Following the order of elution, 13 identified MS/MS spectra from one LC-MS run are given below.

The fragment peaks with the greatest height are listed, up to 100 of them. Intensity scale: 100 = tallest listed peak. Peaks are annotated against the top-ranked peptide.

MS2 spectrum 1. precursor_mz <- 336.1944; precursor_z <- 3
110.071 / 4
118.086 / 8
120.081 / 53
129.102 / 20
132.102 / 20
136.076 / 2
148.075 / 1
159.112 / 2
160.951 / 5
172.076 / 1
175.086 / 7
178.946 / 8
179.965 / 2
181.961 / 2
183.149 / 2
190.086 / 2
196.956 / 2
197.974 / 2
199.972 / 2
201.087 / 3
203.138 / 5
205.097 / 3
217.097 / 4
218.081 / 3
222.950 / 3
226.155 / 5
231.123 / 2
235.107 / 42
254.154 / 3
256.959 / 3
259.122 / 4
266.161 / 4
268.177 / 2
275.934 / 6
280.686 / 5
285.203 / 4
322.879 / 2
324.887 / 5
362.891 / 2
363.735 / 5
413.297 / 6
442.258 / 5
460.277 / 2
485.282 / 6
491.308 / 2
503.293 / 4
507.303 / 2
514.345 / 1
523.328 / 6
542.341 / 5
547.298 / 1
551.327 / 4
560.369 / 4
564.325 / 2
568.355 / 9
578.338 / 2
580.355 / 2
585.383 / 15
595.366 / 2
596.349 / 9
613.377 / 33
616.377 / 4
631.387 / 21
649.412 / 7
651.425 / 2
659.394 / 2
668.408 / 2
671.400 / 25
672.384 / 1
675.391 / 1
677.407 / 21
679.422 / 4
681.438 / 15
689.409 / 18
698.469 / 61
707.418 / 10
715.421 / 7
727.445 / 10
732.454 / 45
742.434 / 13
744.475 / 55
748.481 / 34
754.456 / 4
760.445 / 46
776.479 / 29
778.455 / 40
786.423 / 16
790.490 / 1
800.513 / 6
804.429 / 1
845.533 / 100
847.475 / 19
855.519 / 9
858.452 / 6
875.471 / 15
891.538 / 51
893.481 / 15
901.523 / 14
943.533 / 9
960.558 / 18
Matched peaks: 120.081 -> F immonium, 132.102 -> y1, 203.138 -> y2, 235.107 -> a2, 363.735 -> y6-H2O(2+), 413.297 -> internal KRK, 460.277 -> y4, 485.282 -> internal RKEA, 542.341 -> internal KRKE, 547.298 -> b4, 560.369 -> internal FKRK, 616.377 -> y5, 675.391 -> b5, 727.445 -> y6-NH3, 744.475 -> y6, 786.423 -> b6-H2O, 804.429 -> b6, 847.475 -> a7, 858.452 -> b7-NH3, 875.471 -> b7, 891.538 -> y7
First choice: DFKRKEAL
Match probability: 99%

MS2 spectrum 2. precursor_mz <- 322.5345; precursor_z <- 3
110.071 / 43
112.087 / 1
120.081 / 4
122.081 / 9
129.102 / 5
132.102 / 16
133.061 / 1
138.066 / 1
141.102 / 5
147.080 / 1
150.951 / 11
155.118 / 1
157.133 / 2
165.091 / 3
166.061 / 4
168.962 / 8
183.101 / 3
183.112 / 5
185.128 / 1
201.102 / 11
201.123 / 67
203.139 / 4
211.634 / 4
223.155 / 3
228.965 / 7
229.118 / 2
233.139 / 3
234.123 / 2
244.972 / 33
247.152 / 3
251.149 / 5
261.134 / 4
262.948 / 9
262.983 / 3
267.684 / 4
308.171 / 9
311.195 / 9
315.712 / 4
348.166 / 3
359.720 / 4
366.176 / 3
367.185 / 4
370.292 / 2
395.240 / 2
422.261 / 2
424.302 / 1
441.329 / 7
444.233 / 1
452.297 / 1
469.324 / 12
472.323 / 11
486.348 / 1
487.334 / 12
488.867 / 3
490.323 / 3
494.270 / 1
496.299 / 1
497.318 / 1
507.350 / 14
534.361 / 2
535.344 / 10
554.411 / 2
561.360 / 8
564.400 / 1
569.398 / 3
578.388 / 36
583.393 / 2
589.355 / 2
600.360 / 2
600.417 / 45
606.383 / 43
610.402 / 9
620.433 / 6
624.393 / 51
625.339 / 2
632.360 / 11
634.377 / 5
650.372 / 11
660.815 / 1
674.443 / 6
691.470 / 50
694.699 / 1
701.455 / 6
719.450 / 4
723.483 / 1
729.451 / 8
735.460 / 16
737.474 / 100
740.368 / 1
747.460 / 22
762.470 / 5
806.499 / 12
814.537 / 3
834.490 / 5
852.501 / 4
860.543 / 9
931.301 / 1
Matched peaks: 110.071 -> H immonium, 112.087 -> R-NH3 immonium, 132.102 -> y1, 185.128 -> y2-H2O, 201.123 -> a2, 203.139 -> y2, 229.118 -> b2, 348.166 -> b3-H2O, 366.176 -> b3, 422.261 -> internal HKR, 469.324 -> internal KRIA, 472.323 -> y4, 494.270 -> b4, 535.344 -> internal IHKR, 583.393 -> y5-NH3, 600.417 -> y5, 632.360 -> b5-H2O, 650.372 -> b5, 737.474 -> y6, 806.499 -> a7, 834.490 -> b7
First choice: DIHKRIAL
Match probability: 99%

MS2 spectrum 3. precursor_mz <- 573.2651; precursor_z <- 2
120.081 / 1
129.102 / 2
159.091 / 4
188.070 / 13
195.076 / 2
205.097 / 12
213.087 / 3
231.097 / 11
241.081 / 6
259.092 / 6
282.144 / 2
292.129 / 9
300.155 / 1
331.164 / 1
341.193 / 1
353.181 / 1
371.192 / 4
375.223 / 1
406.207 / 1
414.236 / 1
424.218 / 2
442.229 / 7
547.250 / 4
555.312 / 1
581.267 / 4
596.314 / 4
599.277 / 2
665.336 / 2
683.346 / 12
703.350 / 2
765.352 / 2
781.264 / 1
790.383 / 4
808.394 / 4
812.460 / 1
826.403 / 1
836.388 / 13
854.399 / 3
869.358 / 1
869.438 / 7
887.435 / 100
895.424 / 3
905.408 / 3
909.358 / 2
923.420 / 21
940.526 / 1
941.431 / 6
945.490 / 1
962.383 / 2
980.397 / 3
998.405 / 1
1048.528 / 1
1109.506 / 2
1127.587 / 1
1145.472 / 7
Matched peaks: 159.091 -> W immonium, 205.097 -> y1, 231.097 -> a2, 241.081 -> b2-H2O, 259.092 -> b2, 292.129 -> y2, 341.193 -> internal PSR, 547.250 -> y5, 581.267 -> b5-H2O, 596.314 -> internal PSRPSA, 599.277 -> b5, 703.350 -> y6, 765.352 -> b7-H2O, 790.383 -> y7, 826.403 -> a8, 836.388 -> b8-H2O, 854.399 -> b8, 887.435 -> y8, 923.420 -> b9-H2O, 941.431 -> b9
First choice: EEPSRPSASW
Match probability: 99%

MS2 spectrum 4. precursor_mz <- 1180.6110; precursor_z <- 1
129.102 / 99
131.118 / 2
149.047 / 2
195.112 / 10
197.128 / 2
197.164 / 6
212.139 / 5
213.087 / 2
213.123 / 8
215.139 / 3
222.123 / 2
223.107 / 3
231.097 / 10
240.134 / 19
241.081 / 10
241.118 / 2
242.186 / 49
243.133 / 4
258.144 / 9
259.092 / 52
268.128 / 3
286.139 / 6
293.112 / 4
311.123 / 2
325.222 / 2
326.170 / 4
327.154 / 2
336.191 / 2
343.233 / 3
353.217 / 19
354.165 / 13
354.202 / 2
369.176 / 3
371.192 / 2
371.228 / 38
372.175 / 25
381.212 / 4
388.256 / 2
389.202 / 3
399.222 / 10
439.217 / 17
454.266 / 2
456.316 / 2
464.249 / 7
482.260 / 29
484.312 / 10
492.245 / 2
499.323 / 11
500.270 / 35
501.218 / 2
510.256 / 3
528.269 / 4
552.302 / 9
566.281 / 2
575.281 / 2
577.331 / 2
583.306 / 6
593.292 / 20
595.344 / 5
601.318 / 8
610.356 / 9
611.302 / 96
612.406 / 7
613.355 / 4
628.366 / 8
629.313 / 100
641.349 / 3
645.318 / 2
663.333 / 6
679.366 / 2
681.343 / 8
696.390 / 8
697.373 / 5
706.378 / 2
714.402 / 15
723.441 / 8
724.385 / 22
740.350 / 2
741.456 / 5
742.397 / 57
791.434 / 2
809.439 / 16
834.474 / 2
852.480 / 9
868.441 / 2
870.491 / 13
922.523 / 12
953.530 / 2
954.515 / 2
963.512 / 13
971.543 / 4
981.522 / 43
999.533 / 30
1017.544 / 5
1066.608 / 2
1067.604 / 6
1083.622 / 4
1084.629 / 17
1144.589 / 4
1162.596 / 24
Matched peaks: 215.139 -> internal EL-CO, 231.097 -> a2, 240.134 -> internal KE-H2O, 242.186 -> internal LK, 243.133 -> internal EL, 258.144 -> internal KE, 259.092 -> b2, 293.112 -> y2-H2O, 311.123 -> y2, 353.217 -> internal ELK-H2O, 371.228 -> internal ELK, 372.175 -> b3, 439.217 -> y3, 482.260 -> b4-H2O, 484.312 -> internal LKEL, 499.323 -> internal KELK, 500.270 -> b4, 552.302 -> y4, 601.318 -> a5, 611.302 -> b5-H2O, 629.313 -> b5, 663.333 -> y5-H2O, 681.343 -> y5, 714.402 -> a6, 724.385 -> b6-H2O, 742.397 -> b6, 791.434 -> y6-H2O, 809.439 -> y6, 852.480 -> b7-H2O, 870.491 -> b7, 922.523 -> y7, 971.543 -> a8, 981.522 -> b8-H2O, 999.533 -> b8, 1162.596 -> precursor-H2O
First choice: EELKELKEY
Match probability: 99%

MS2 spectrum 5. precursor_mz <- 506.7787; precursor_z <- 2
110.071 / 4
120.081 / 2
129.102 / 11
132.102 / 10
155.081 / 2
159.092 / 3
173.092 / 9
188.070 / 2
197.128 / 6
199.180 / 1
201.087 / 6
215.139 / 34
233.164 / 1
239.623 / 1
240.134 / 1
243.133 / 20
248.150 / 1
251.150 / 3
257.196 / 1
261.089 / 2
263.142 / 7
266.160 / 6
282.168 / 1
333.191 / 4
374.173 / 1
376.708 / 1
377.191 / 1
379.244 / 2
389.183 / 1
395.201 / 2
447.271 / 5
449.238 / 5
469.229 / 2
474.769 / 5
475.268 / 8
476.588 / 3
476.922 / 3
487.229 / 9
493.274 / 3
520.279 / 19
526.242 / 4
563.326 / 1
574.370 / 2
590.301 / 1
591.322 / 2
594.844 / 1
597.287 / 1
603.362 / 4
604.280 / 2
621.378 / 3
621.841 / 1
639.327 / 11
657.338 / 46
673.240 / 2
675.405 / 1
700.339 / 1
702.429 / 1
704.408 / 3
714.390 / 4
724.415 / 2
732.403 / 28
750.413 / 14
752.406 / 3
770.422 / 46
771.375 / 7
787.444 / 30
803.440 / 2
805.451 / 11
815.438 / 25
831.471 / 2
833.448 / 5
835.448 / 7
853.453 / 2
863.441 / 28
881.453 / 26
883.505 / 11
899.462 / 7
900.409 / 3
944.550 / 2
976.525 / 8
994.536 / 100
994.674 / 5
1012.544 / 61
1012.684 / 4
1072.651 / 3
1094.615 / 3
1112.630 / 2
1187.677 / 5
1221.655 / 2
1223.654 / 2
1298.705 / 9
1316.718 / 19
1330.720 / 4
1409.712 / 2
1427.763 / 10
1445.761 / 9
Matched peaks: 110.071 -> H immonium, 132.102 -> y1, 215.139 -> a2, 243.133 -> b2, 251.150 -> internal LH, 261.089 -> internal EM, 263.142 -> y2, 266.160 -> internal HK, 374.173 -> y3-H2O, 376.708 -> y6-H2O(2+), 377.191 -> internal HKE-H2O, 379.244 -> internal LHK, 389.183 -> internal KEM, 395.201 -> internal HKE, 475.268 -> b4-H2O, 493.274 -> b4, 520.279 -> y4, 526.242 -> internal HKEM, 603.362 -> b5-H2O, 639.327 -> y5-H2O, 657.338 -> y5, 732.403 -> b6-H2O, 750.413 -> b6, 752.406 -> y6-H2O, 770.422 -> y6, 853.453 -> a7, 863.441 -> b7-H2O, 881.453 -> b7, 883.505 -> y7, 1012.544 -> precursor
First choice: ELLHKEML
Match probability: 99%

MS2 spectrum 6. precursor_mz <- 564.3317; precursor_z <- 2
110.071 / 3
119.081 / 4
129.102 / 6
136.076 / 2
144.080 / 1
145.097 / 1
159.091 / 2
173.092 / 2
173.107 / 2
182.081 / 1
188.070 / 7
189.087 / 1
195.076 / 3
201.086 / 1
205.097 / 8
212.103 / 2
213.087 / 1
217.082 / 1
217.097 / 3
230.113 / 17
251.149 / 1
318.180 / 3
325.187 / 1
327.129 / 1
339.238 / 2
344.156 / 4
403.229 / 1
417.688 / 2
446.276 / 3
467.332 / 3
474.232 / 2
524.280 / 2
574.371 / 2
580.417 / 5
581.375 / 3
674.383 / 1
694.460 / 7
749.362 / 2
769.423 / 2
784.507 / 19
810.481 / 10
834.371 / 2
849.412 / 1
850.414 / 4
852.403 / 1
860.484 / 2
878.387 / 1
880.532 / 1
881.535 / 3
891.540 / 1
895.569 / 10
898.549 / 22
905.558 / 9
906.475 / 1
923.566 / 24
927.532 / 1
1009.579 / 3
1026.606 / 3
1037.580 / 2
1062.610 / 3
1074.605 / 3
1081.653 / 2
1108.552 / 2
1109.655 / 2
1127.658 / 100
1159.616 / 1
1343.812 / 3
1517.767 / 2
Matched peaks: 159.091 -> W immonium, 205.097 -> y1, 212.103 -> b2-H2O, 213.087 -> b2-NH3, 230.113 -> b2, 318.180 -> y2, 325.187 -> internal NPL, 327.129 -> b3-NH3, 339.238 -> internal PLK, 344.156 -> b3, 446.276 -> y3, 467.332 -> internal PLKK, 574.371 -> y4, 580.417 -> internal PLKKI, 784.507 -> y6, 810.481 -> b7, 895.569 -> a8, 898.549 -> y7, 905.558 -> b8-H2O, 923.566 -> b8, 1009.579 -> y8-NH3, 1026.606 -> y8, 1127.658 -> precursor
First choice: TQNPLKKIW
Match probability: 99%

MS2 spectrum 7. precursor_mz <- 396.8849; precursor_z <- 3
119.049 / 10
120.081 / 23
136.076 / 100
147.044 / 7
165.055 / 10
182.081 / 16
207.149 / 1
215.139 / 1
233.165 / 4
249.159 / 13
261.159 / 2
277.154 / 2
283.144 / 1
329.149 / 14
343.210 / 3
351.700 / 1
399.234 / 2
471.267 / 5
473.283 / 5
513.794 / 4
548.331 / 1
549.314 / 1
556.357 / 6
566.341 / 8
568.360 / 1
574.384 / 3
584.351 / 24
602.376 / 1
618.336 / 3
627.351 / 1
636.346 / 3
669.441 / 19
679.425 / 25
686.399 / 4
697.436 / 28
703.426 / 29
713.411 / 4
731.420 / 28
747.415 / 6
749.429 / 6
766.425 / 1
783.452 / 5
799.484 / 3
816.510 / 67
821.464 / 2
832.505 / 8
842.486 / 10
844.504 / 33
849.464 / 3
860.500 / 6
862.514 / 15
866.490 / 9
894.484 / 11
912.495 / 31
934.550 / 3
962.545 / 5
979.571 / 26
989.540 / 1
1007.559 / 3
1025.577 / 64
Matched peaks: 120.081 -> F immonium, 136.076 -> Y immonium, 182.081 -> y1, 233.165 -> internal LF-CO, 249.159 -> a2, 261.159 -> internal LF, 277.154 -> b2, 329.149 -> y2, 399.234 -> internal LER, 471.267 -> internal ERGK, 627.351 -> y5, 747.415 -> b6, 766.425 -> y6-NH3, 783.452 -> y6, 832.505 -> a7, 842.486 -> b7-H2O, 860.500 -> b7, 894.484 -> y7-H2O, 912.495 -> y7, 979.571 -> a8, 1007.559 -> b8, 1025.577 -> y8
First choice: YLERGKLFY
Match probability: 99%

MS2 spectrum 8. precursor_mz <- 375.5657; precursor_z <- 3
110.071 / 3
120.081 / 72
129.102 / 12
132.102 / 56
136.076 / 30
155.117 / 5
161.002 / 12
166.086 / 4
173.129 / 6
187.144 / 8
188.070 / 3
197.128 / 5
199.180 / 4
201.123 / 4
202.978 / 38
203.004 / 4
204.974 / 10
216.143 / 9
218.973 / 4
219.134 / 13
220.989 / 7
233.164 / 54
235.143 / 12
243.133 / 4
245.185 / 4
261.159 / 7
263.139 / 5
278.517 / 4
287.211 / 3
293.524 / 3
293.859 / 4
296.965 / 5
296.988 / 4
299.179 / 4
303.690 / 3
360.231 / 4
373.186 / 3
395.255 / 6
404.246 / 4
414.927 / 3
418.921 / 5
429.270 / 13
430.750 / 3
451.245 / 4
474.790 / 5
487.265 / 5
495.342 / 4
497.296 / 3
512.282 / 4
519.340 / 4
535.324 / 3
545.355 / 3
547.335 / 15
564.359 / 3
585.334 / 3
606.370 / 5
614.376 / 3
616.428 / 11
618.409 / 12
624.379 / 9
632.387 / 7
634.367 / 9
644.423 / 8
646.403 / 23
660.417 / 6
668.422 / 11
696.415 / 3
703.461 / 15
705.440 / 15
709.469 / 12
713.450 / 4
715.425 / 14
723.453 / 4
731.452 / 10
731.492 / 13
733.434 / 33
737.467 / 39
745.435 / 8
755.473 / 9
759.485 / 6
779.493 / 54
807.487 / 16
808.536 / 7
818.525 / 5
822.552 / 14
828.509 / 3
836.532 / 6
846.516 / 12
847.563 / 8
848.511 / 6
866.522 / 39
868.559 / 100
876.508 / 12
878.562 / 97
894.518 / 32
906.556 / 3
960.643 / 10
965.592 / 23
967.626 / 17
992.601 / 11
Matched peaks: 120.081 -> F immonium, 132.102 -> y1, 136.076 -> Y immonium, 201.123 -> y2-H2O, 219.134 -> y2, 233.164 -> a2, 261.159 -> b2, 404.246 -> b6(2+), 497.296 -> b8(2+), 545.355 -> b4, 547.335 -> internal KRVY, 616.428 -> a5, 644.423 -> b5, 779.493 -> a6, 807.487 -> b6, 846.516 -> y7-H2O, 878.562 -> a7, 906.556 -> b7
First choice: FIKRVYVSL
Match probability: 99%

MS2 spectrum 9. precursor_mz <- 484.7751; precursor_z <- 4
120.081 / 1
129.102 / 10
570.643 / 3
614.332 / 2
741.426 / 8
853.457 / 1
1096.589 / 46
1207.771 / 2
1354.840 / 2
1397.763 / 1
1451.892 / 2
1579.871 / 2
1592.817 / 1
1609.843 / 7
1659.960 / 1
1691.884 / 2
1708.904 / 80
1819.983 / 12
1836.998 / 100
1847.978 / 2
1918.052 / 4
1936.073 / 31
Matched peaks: 120.081 -> F immonium, 853.457 -> y7, 1096.589 -> y9, 1592.817 -> y13-NH3, 1609.843 -> y13, 1691.884 -> y14-NH3, 1708.904 -> y14, 1819.983 -> y15-NH3, 1836.998 -> y15, 1936.073 -> precursor
First choice: VKVLREDSRAAFRLFE
Match probability: 90%

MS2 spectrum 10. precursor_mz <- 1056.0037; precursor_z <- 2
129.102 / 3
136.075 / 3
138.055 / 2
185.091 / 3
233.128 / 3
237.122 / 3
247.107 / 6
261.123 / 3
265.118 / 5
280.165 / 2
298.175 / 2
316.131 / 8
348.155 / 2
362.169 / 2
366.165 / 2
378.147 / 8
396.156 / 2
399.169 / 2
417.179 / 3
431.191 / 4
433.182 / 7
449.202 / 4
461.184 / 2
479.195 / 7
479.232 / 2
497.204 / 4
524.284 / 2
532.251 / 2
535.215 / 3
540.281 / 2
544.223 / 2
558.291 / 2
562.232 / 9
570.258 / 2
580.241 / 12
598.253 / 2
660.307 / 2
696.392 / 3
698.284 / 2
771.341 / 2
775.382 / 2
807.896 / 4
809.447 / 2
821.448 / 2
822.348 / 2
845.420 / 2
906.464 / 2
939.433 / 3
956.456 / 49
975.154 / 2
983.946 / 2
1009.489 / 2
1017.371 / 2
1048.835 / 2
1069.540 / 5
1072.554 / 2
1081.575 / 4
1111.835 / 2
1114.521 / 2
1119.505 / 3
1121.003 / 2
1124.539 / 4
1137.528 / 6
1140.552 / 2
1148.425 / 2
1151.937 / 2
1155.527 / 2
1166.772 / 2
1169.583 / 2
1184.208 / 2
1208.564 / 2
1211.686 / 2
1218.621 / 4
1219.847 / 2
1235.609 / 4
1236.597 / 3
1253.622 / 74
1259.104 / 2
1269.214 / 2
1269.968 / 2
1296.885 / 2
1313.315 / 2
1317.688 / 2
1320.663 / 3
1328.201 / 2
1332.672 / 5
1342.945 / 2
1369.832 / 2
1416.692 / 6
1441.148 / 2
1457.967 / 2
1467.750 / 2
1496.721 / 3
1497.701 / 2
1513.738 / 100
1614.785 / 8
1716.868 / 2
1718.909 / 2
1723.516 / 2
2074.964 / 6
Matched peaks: 136.075 -> Y immonium, 185.091 -> internal PS, 233.128 -> internal PY-CO, 237.122 -> a2, 247.107 -> b2-H2O, 261.123 -> internal PY, 265.118 -> b2, 280.165 -> internal PSL-H2O, 298.175 -> internal PSL, 348.155 -> internal YPS, 362.169 -> internal TPY, 378.147 -> b3-H2O, 396.156 -> b3, 431.191 -> internal MTTP, 433.182 -> y3, 479.195 -> b4-H2O, 479.232 -> internal QVHN, 497.204 -> b4, 524.284 -> internal PAQQV, 532.251 -> y4, 558.291 -> internal PYPSL, 570.258 -> a5, 580.241 -> b5-H2O, 598.253 -> b5, 660.307 -> y5, 771.341 -> y6-NH3, 807.896 -> y14(2+), 939.433 -> y8-NH3, 956.456 -> y8, 1069.540 -> y9, 1137.528 -> b10-H2O, 1155.527 -> b10, 1235.609 -> y11-H2O, 1236.597 -> y11-NH3, 1253.622 -> y11, 1416.692 -> y12, 1496.721 -> y13-NH3, 1513.738 -> y13, 1614.785 -> y14
First choice: YTMTTPYPSLPAQQVHNY
Match probability: 99%

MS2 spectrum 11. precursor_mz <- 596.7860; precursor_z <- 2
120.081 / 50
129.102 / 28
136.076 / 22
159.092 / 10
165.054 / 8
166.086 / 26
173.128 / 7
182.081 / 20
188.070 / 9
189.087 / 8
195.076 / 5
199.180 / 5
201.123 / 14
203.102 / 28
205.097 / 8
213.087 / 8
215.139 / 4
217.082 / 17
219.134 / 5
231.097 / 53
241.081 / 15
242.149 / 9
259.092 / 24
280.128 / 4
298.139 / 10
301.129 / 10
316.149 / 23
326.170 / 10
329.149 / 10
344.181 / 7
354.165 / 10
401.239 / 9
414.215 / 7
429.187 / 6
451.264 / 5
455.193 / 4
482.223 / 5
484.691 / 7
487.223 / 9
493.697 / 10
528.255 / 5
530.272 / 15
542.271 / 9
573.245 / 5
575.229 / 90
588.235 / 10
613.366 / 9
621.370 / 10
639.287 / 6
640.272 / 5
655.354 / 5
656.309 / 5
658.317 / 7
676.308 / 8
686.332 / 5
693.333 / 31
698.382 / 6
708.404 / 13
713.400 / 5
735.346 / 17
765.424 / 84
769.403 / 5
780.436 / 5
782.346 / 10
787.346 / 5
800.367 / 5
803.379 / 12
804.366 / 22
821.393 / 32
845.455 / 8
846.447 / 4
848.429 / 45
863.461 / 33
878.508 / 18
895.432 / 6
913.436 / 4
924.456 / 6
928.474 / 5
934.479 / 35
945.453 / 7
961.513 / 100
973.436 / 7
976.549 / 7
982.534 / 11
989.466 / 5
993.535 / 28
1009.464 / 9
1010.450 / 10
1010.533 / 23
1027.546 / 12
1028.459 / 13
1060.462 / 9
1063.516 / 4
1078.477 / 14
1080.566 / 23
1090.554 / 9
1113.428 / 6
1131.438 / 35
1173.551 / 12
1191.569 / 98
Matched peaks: 120.081 -> F immonium, 136.076 -> Y immonium, 166.086 -> y1, 231.097 -> a2, 241.081 -> b2-H2O, 259.092 -> b2, 280.128 -> y2, 344.181 -> a3, 354.165 -> b3-H2O, 414.215 -> internal YHL, 429.187 -> internal QYH, 482.223 -> b4-H2O, 528.255 -> internal YHLN, 530.272 -> y4, 542.271 -> internal IQYH, 676.308 -> y5-NH3, 693.333 -> y5, 782.346 -> b6-H2O, 804.366 -> y6-NH3, 821.393 -> y6, 895.432 -> b7-H2O, 913.436 -> b7, 934.479 -> y7, 1009.464 -> b8-H2O, 1010.450 -> b8-NH3, 1063.516 -> y8
First choice: EEIQYHLNF
Match probability: 99%
Looks chimeric with: TEIIRYSFY (2+), giving 182.081 -> y1, 329.149 -> y2, 613.366 -> b5, 735.346 -> y5, 848.429 -> y6, 863.461 -> b7, 961.513 -> y7, 1010.533 -> b8, 1090.554 -> y8

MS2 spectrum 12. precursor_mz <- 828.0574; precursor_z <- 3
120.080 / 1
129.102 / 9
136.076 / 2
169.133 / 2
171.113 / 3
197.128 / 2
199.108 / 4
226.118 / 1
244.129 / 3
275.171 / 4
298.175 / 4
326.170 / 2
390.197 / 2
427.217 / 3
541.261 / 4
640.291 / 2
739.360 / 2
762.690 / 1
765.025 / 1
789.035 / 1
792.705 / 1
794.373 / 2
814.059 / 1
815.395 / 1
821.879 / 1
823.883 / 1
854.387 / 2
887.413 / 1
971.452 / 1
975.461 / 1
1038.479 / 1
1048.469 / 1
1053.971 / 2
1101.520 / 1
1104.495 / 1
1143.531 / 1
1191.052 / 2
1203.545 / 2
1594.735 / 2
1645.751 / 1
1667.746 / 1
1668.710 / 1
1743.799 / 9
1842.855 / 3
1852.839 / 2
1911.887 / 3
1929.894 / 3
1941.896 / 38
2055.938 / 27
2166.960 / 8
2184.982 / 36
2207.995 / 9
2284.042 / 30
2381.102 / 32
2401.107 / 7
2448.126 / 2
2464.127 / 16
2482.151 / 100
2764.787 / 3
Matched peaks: 120.080 -> F immonium, 136.076 -> Y immonium, 169.133 -> internal PV-CO, 171.113 -> a2, 197.128 -> internal PV, 199.108 -> b2, 244.129 -> internal DK, 275.171 -> y3, 298.175 -> b3, 326.170 -> internal PVE, 390.197 -> y4, 427.217 -> b4, 541.261 -> b5, 640.291 -> y6, 739.360 -> y7, 794.373 -> y21(3+), 854.387 -> y8, 887.413 -> y15(2+), 971.452 -> y17(2+), 1038.479 -> b18-NH3(2+), 1104.495 -> b19(2+), 1191.052 -> y21(2+), 1645.751 -> y14, 1743.799 -> b15, 1842.855 -> b16, 1911.887 -> b17-H2O, 1929.894 -> b17, 1941.896 -> y17, 2055.938 -> y18, 2166.960 -> y19-H2O, 2184.982 -> y19, 2207.995 -> b19, 2284.042 -> y20, 2381.102 -> y21, 2482.151 -> precursor
First choice: TPVENPAQIREMFDDVSYDKGA
Match probability: 99%

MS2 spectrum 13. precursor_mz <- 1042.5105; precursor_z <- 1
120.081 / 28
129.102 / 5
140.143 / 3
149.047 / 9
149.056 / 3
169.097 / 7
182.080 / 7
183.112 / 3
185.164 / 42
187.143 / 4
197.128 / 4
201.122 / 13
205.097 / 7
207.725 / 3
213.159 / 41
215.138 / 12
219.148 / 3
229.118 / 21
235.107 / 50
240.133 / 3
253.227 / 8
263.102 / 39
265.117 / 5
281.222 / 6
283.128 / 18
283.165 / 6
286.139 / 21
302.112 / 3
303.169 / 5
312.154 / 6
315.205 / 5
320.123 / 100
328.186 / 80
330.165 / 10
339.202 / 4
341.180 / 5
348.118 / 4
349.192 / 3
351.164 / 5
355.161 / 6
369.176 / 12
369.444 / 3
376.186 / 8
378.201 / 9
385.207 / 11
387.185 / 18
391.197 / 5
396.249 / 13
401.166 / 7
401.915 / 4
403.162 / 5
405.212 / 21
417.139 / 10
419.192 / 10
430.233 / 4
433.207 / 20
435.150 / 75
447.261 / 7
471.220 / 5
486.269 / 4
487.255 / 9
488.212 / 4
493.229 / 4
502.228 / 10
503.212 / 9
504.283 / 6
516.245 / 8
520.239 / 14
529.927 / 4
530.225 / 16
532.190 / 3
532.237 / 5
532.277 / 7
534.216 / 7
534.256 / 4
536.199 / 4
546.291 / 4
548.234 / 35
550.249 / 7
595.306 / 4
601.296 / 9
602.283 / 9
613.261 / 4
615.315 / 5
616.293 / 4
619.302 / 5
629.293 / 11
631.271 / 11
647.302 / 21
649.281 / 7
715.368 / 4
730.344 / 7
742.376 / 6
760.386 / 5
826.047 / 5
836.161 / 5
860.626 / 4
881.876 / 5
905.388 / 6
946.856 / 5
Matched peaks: 120.081 -> F immonium, 182.080 -> y1, 185.164 -> a2, 213.159 -> b2, 265.117 -> y2-H2O, 283.128 -> y2, 286.139 -> internal GDL, 312.154 -> internal DLT-H2O, 320.123 -> internal DFG, 328.186 -> b3, 330.165 -> internal DLT, 376.186 -> internal LDF, 378.201 -> y3-H2O, 387.185 -> internal GDLT, 433.207 -> internal LDFG, 435.150 -> internal DFGD, 493.229 -> y4-H2O, 504.283 -> a5, 532.277 -> b5, 550.249 -> y5-H2O, 629.293 -> b6-H2O, 647.302 -> b6, 742.376 -> b7-H2O, 760.386 -> b7
First choice: VLDFGDLTY
Match probability: 99%

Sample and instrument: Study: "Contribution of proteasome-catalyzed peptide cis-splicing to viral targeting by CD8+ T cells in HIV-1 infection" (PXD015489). Biological source: Homo sapiens. The study asks whether proteasome-catalyzed peptide cis-splicing generates HLA class I-bound HIV-1 epitopes on infected cells. HLA-I peptides were immunoprecipitated from HIV-1-infected and uninfected human cell lines (C8166 T cells and CD4.221 single HLA allele transfectants) and sequenced de novo by LC-MS/MS to find spliced viral peptides. Sample conditions: strain: C8166; material: T cell line cells; treatment: uninfected; extract: HLA class I-bound peptides (W6/32 immunoprecipitation). Prep note: protease digestion skipped. Instrument = Orbitrap Fusion Lumos.